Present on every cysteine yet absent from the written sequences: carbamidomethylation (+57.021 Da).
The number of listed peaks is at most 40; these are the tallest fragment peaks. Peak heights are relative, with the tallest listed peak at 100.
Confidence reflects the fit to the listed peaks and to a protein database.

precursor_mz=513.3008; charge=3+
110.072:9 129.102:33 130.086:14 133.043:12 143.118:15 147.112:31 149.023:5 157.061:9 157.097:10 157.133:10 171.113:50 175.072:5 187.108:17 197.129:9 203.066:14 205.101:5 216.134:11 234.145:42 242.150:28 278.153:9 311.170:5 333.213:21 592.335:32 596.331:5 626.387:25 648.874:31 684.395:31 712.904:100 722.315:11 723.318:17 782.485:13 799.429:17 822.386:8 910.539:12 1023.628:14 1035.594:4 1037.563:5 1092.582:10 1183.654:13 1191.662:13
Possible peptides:
* LGALCLQRPPVVSK	high, 99%
PTMs: only the fixed ones
Monoisotopic mass: 1536.8810 Da
Bonds covered: 11 of 13
From protein: Large ribosomal subunit protein mL46 (MRPL46, Q9H2W6)
Protein positions: 48-61
Protein's organism: Homo sapiens
Stretches of unproven order: P9-V11
Assignments:
147.112 y1
234.145 y2
333.213 y3
626.387 y6
782.485 y7
910.539 y8
1023.628 y9
1183.654 y10
592.335 y10++
648.874 y11++
684.395 y12++
712.904 y13++
171.113 b2
242.150 b3
129.102 y1-H2O
130.086 y1-NH3
216.134 y2-H2O
143.118 a2
187.108 internal VS
197.129 internal PV
133.043 imm(C(cam))

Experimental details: Material from Homo sapiens was analysed. Conditions of this sample: run type: fraction series; strain: Hep3B; material: cells; health: hepatocellular carcinoma; method: Q Exactive, data-dependent LC-MS/MS; fraction: fraction 17. Fragmentation technique: HCD.